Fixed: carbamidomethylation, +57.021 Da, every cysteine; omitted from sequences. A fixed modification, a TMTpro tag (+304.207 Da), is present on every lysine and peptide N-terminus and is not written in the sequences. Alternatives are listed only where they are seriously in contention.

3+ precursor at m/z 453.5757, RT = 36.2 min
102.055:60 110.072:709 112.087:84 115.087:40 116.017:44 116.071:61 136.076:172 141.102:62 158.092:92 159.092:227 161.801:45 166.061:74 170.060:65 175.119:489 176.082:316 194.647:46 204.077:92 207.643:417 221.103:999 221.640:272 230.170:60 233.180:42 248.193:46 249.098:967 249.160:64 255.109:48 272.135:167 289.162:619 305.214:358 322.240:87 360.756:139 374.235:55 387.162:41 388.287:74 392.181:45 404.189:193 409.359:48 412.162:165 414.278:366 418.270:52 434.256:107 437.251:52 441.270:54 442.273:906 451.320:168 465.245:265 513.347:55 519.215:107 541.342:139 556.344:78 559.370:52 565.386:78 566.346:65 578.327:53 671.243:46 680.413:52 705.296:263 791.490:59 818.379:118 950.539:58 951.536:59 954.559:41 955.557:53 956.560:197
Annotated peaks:
175.119: y1
289.162: y2
404.189: y3
519.215: y4
705.296: y5
818.379: y6
442.273: b1
221.640: b1++
541.342: b2
158.092: y1-NH3
272.135: y2-NH3
387.162: y3-NH3
414.278: a1
513.347: a2
110.072: immonium H
112.087: immonium R-NH3
159.092: immonium W
305.214: cleaved tag
Proposed peptides:
1) HVLWDDNR, probability 99%
Modified residues: only the fixed ones
Elemental formula: C54[13C]7H92N16[15N]2O17
Calculated monoisotopic mass: 1357.7063 Da
Intensity explained: 47%
Protein match: Protein argonaute-2 (AGO2, Q9UKV8)
Protein positions: 766-773

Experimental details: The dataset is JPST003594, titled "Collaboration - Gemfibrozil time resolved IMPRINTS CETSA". Source species: Homo sapiens. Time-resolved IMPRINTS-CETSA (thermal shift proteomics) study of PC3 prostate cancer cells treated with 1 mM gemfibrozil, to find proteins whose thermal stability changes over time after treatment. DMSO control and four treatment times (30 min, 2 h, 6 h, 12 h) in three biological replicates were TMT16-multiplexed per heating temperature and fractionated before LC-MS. Recorded for this sample: strain: PC3; fraction: 8. Enzyme: trypsin. The peptide ions were fragmented by HCD; the mass spectrometer was Q Exactive.